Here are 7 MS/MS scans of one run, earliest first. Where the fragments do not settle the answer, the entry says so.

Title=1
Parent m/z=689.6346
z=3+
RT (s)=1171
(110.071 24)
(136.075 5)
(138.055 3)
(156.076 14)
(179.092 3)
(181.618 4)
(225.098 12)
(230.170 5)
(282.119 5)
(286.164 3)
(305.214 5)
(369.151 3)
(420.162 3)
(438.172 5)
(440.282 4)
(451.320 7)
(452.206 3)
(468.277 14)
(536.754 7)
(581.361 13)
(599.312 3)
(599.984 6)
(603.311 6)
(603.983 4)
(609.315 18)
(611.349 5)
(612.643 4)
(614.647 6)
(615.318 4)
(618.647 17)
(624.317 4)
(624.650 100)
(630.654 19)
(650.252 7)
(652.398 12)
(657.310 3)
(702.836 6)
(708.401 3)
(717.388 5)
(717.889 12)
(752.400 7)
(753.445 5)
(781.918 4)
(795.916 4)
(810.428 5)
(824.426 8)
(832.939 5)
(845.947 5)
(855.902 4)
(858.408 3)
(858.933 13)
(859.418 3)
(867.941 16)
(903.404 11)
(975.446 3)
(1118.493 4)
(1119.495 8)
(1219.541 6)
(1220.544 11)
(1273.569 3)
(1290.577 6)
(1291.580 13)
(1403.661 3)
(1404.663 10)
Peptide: (tmtpro)-YLATSQPRPDS(ph)SGS(ph)H
Chance of being right: 0.75
Next best: (tmtpro)-YLATSQPRPDS(ph)S(ph)GSH (prob. 0.10); (tmtpro)-YLATSQPRPDSS(ph)GS(ph)H (prob. 0.10)
The doubt is over which residue is modified.
Peak identities under the best match:
| m/z | ion |
|---|---|
| 156.08 | y1 |
| 468.28 | b1 |
| 581.36 | b2 |
| 652.40 | b3 |
| 753.45 | b4 |
| 611.35 | b8++ |
| 717.39 | b10++ |
| 225.10 | y2-H3PO4 |
| 282.12 | y3-H3PO4 |
| 369.15 | y4-H3PO4 |
| 440.28 | a1 |
| 110.07 | immonium H |
| 136.08 | immonium Y |
| 305.21 | whole tag |

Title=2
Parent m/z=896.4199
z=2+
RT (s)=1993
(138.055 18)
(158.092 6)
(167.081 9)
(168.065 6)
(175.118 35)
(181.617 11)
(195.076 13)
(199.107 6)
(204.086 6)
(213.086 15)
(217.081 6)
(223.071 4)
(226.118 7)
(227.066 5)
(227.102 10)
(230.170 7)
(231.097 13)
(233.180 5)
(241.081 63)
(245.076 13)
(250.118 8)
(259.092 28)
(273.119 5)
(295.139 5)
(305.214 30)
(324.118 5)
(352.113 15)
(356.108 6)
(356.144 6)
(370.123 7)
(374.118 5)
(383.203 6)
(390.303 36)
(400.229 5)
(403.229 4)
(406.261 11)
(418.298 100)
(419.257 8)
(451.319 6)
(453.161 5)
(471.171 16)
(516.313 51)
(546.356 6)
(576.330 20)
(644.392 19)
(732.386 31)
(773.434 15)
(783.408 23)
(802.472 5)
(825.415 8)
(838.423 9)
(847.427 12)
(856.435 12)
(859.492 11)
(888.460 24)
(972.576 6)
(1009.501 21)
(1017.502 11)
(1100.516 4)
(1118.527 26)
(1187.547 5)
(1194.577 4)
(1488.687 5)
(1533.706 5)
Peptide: (tmtpro)-TTS(ph)PSSDTDLLDR
Chance of being right: 0.95
Elemental formula: C64[13C]7H120N17[15N]2O32P
Monoisotopic mass: 1790.8260 Da
Intensity explained: 25%
Peak identities:
| m/z | ion |
|---|---|
| 175.12 | y1 |
| 403.23 | y3 |
| 516.31 | y4 |
| 732.39 | y6 |
| 1118.53 | y10 |
| 406.26 | b1 |
| 158.09 | y1-NH3 |
| 273.12 | y2-NH3 |
| 1100.52 | y10-H2O |
| 1187.55 | y11-H3PO4 |
| 576.33 | b3-H3PO4 |
| 305.21 | whole tag |

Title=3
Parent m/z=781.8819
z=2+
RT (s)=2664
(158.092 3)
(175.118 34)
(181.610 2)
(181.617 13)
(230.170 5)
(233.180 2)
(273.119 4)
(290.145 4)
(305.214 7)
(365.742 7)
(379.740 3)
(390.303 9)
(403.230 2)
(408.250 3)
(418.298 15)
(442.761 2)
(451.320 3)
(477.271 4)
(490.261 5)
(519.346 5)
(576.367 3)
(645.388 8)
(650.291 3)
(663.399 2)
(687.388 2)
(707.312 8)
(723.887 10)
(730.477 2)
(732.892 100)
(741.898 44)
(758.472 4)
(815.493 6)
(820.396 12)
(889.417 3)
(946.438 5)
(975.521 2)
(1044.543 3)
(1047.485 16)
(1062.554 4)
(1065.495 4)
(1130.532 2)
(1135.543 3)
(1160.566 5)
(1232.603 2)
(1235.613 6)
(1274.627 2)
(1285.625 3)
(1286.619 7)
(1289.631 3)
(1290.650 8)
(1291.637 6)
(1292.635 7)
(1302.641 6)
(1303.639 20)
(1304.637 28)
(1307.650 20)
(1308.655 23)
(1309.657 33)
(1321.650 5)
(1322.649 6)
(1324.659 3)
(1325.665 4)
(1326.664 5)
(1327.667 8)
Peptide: (tmtpro)-LTGS(ph)LGC(cam)SIDR
Chance of being right: 0.99
Elemental formula: C55[13C]7H109N16[15N]2O24PS
Monoisotopic mass: 1561.7496 Da
Intensity explained: 45%
Peak identities:
| m/z | ion |
|---|---|
| 175.12 | y1 |
| 290.15 | y2 |
| 403.23 | y3 |
| 490.26 | y4 |
| 650.29 | y5 |
| 707.31 | y6 |
| 820.40 | y7 |
| 418.30 | b1 |
| 519.35 | b2 |
| 576.37 | b3 |
| 158.09 | y1-NH3 |
| 273.12 | y2-NH3 |
| 889.42 | y8-H3PO4 |
| 946.44 | y9-H3PO4 |
| 1047.49 | y10-H3PO4 |
| 645.39 | b4-H3PO4 |
| 758.47 | b5-H3PO4 |
| 815.49 | b6-H3PO4 |
| 975.52 | b7-H3PO4 |
| 1062.55 | b8-H3PO4 |
| 390.30 | a1 |
| 732.89 | p-H3PO4++ |
| 305.21 | whole tag |

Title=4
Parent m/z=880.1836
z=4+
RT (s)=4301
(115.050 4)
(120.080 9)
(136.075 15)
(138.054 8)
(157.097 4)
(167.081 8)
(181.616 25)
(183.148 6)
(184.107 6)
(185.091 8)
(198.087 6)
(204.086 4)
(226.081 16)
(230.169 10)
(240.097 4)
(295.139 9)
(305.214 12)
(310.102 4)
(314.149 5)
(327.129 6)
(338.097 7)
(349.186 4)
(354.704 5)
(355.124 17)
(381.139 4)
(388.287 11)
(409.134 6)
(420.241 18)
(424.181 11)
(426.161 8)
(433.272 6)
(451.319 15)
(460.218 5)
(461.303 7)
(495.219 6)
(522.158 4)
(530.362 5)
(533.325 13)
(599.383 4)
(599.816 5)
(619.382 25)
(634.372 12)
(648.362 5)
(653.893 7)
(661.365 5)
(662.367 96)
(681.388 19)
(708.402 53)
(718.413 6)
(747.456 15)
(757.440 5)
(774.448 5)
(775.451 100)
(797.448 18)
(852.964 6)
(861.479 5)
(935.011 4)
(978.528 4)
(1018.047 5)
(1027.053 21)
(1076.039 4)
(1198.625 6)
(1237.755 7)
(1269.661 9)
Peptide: (tmtpro)-DLELPS(ph)QEAPSFQGTES(ph)PK(tmtpro)PC(cam)K(tmtpro)
Chance of being right: 0.99
Elemental formula: C129[13C]21H242N30[15N]6O53P2S
Monoisotopic mass: 3516.7071 Da
Intensity explained: 65%
Peak identities:
| m/z | ion |
|---|---|
| 451.32 | y1 |
| 708.40 | y3 |
| 354.70 | y3++ |
| 1237.76 | y5 |
| 619.38 | y5++ |
| 1076.04 | y13++ |
| 420.24 | b1 |
| 533.33 | b2 |
| 662.37 | b3 |
| 775.45 | b4 |
| 653.89 | y6-H3PO4++ |
| 718.41 | y7-H3PO4++ |
| 797.45 | y9-H3PO4++ |
| 861.48 | y10-H3PO4++ |
| 935.01 | y11-H3PO4++ |
| 978.53 | y12-H3PO4++ |
| 1027.05 | y13-H3PO4++ |
| 757.44 | b4-H2O |
| 1198.63 | b8-H3PO4 |
| 1269.66 | b9-H3PO4 |
| 634.37 | a3 |
| 747.46 | a4 |
| 157.10 | int(PS-CO) |
| 167.08 | int(PS-H2O) |
| 185.09 | int(PS) |
| 460.22 | int(PSFQ) |
| 522.16 | int(PS(ph)QE) |
| 530.36 | int(PK(tmtpro)) |
| 120.08 | immonium F |
| 305.21 | whole tag |

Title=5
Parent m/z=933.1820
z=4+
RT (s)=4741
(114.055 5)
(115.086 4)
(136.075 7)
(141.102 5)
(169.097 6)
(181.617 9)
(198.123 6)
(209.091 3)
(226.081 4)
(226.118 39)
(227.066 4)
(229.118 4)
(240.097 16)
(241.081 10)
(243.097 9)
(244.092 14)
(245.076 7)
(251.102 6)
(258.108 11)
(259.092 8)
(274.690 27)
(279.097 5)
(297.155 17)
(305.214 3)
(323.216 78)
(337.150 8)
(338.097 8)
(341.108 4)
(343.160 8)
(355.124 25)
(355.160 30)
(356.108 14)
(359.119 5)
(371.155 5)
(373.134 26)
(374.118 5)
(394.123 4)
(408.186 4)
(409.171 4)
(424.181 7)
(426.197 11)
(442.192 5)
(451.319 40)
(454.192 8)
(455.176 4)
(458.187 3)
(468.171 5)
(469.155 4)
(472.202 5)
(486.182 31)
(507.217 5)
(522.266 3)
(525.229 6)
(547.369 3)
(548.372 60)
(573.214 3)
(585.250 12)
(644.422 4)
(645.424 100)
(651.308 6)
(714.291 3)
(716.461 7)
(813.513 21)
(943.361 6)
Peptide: (ac)-AEQDVENDLLDYDEEEEPQAPQESTPAPPK(tmtpro)
Chance of being right: 0.90
Elemental formula: C153[13C]7H242N36[15N]2O64
Monoisotopic mass: 3728.7026 Da
Intensity explained: 91%
Peak identities:
| m/z | ion |
|---|---|
| 451.32 | y1 |
| 548.37 | y2 |
| 274.69 | y2++ |
| 645.42 | y3 |
| 323.22 | y3++ |
| 716.46 | y4 |
| 813.51 | y5 |
| 114.06 | b1 |
| 243.10 | b2 |
| 371.16 | b3 |
| 486.18 | b4 |
| 585.25 | b5 |
| 714.29 | b6 |
| 943.36 | b8 |
| 468.17 | b4-H2O |
| 469.16 | b4-NH3 |
| 343.16 | a3 |
| 458.19 | a4 |
| 141.10 | int(AP-CO) |
| 169.10 | int(AP) |
| 198.12 | int(PQ-CO) |
| 226.12 | int(PQ) |
| 227.07 | int(DE-H2O) |
| 229.12 | int(VE) |
| 240.10 | int(EQ-H2O) |
| 241.08 | int(EE-H2O) |
| 244.09 | int(QD) |
| 245.08 | int(DE) |
| 251.10 | int(DY-CO) |
| 258.11 | int(EQ) |
| 259.09 | int(EE) |
| 279.10 | int(DY) |
| 297.16 | int(PQA) |
| 337.15 | int(EPQ-H2O) |
| 341.11 | int(END-H2O) |
| 355.12 | int(EQD-H2O) |
| 355.16 | int(EPQ) |
| 356.11 | int(DEE-H2O) |
| 359.12 | int(END) |
| 373.13 | int(EQD) |
| 374.12 | int(DEE) |
| 394.12 | int(DYD) |
| 426.20 | int(EPQA) |
| 442.19 | int(PQES) |
| 472.20 | int(EQDV) |
| 522.27 | int(PQAPQ) |
| 651.31 | int(PQAPQE) |
| 136.08 | immonium Y |
| 305.21 | whole tag |

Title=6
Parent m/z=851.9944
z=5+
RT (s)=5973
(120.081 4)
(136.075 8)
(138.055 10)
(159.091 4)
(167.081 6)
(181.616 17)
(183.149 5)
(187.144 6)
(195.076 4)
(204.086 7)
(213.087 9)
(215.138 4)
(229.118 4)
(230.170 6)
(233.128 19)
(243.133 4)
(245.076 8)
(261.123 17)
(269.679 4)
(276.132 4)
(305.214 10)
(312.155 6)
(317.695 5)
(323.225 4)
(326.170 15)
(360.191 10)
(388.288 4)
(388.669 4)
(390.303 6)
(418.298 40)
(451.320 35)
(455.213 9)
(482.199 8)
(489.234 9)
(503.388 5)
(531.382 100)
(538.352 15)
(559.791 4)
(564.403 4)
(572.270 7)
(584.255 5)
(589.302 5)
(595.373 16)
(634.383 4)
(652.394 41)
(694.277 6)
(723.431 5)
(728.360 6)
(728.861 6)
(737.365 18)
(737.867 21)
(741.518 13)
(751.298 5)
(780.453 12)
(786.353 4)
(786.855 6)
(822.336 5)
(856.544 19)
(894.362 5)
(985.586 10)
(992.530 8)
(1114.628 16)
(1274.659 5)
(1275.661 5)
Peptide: (tmtpro)-LIPLDEEC(cam)SM(ox)DETPYVETLEPGGSGGS(ph)PDGAGGSK(tmtpro)
Chance of being right: 0.85
Next best: none of these (prob. 0.15)
Elemental formula: C164[13C]14H282N39[15N]4O70PS2
Monoisotopic mass: 4254.9359 Da
Intensity explained: 80%
Peak identities:
| m/z | ion |
|---|---|
| 451.32 | y1 |
| 538.35 | y2 |
| 269.68 | y2++ |
| 595.37 | y3 |
| 652.39 | y4 |
| 723.43 | y5 |
| 780.45 | y6 |
| 992.53 | y8 |
| 786.35 | y15++ |
| 418.30 | b1 |
| 531.38 | b2 |
| 741.52 | b4 |
| 856.54 | b5 |
| 985.59 | b6 |
| 1114.63 | b7 |
| 1274.66 | b8 |
| 634.38 | y4-H2O |
| 317.70 | y4-H2O++ |
| 559.79 | y10-H3PO4++ |
| 737.37 | y15-H3PO4++ |
| 390.30 | a1 |
| 503.39 | a2 |
| 187.14 | int(TL-CO) |
| 213.09 | int(PD) |
| 215.14 | int(TL) |
| 229.12 | int(LD) |
| 233.13 | int(PY-CO) |
| 243.13 | int(LE) |
| 245.08 | int(DE) |
| 261.12 | int(PY) |
| 326.17 | int(PLD) |
| 360.19 | int(PYV) |
| 455.21 | int(PLDE) |
| 489.23 | int(PYVE) |
| 584.26 | int(PLDEE) |
| 136.08 | immonium Y |
| 305.21 | whole tag |
| 737.87 | y15-H3PO4++ iso1 |
| 786.86 | y15++ iso1 |
| 1275.66 | b8 iso1 |

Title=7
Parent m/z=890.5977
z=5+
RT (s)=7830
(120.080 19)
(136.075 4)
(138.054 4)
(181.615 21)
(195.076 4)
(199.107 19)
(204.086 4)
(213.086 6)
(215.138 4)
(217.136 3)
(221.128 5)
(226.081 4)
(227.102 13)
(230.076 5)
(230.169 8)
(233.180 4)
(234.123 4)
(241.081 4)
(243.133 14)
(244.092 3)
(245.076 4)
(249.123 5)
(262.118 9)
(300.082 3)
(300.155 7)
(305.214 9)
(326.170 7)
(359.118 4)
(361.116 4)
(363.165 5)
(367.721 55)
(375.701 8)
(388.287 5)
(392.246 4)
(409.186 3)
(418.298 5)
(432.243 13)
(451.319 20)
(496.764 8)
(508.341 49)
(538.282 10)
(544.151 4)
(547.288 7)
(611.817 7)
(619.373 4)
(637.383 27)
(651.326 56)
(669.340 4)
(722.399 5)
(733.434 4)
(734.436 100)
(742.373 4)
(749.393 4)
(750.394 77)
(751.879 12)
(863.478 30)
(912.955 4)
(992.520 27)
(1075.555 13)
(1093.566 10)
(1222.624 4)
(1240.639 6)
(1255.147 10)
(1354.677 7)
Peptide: (tmtpro)-SSGDVLETFNFLENADDS(ph)DEDEENDMIEGIPEGK(tmtpro)
Chance of being right: 0.90
Elemental formula: C172[13C]14H285N40[15N]4O77PS
Monoisotopic mass: 4447.9548 Da
Intensity explained: 78%
Peak identities:
| m/z | ion |
|---|---|
| 451.32 | y1 |
| 508.34 | y2 |
| 637.38 | y3 |
| 734.44 | y4 |
| 367.72 | y4++ |
| 392.25 | b1 |
| 651.33 | b4 |
| 750.39 | b5 |
| 863.48 | b6 |
| 992.52 | b7 |
| 1093.57 | b8 |
| 1240.64 | b9 |
| 1354.68 | b10 |
| 619.37 | y3-H2O |
| 1075.56 | b8-H2O |
| 1222.62 | b9-H2O |
| 722.40 | a5 |
| 199.11 | int(PE-CO) |
| 215.14 | int(LE-CO) |
| 221.13 | int(TF-CO) |
| 226.08 | int(EN-H2O) |
| 227.10 | int(PE) |
| 230.08 | int(ND) |
| 234.12 | int(FN-CO) |
| 243.13 | int(LE) |
| 244.09 | int(EN) |
| 245.08 | int(DE) |
| 249.12 | int(TF) |
| 262.12 | int(FN) |
| 300.16 | int(IEG) |
| 359.12 | int(END) |
| 361.12 | int(NDM) |
| 363.17 | int(TFN) |
| 409.19 | int(FNF) |
| 120.08 | immonium F |
| 305.21 | whole tag |

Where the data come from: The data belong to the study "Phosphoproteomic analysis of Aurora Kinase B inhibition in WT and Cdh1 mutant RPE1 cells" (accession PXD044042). The sample analysed here came from Homo sapiens. Conditions of this sample: strain: RPE1; material: cells; tmt mix: wild type and Cdh1 mutant, barasertib and untreated. The sample was digested using trypsin. Fragment spectra were generated by HCD and measured on Orbitrap Eclipse.